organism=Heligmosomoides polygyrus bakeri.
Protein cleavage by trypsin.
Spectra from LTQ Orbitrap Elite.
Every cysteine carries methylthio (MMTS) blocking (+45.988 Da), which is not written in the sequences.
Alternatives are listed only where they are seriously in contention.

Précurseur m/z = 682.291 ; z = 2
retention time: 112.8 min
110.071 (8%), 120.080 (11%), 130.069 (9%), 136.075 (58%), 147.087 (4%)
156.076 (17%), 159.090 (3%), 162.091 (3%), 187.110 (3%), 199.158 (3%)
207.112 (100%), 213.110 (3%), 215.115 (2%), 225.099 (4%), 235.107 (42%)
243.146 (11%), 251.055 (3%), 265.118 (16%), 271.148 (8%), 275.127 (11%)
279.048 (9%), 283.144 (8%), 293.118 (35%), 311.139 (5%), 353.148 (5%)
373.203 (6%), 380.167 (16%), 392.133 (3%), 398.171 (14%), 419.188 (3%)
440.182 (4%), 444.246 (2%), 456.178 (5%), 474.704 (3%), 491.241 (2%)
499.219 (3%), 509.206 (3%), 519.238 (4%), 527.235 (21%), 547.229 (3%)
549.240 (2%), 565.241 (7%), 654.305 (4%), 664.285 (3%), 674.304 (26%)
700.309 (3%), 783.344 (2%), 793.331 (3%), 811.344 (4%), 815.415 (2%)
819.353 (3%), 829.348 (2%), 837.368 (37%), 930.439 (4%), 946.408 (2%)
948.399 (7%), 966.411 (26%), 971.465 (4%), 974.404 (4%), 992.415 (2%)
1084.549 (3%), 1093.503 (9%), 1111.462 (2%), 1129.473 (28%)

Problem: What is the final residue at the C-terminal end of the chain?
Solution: Histidine, i.e. H.

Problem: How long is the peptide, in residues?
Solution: 10 residues.

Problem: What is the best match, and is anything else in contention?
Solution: SFYEYFFSHH
Assignment confidence: firm
Close rivals: -

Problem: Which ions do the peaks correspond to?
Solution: 110.07 immonium H, 120.08 immonium F, 136.08 immonium Y, 156.08 y1, 207.11 a2, 225.10 internal SH, 235.11 b2, 275.13 y2-H2O, 283.14 internal FY-CO, 311.14 internal FY, 380.17 y3, 398.17 b3, 419.19 y6(2+), 440.18 internal FYE, 456.18 internal YEY, 474.70 y7-H2O(2+), 509.21 b4-H2O, 519.24 internal FFSH, 527.24 y4, 565.24 y8(2+), 674.30 y5, 819.35 y6-H2O, 837.37 y6, 948.40 y7-H2O, 966.41 y7, 1111.46 y8-H2O, 1129.47 y8

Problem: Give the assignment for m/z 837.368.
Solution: The signal at m/z 837.368 is annotated y6: the last 6 residues (YFFSHH), charge 1+.

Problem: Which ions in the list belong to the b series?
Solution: b2 and b3.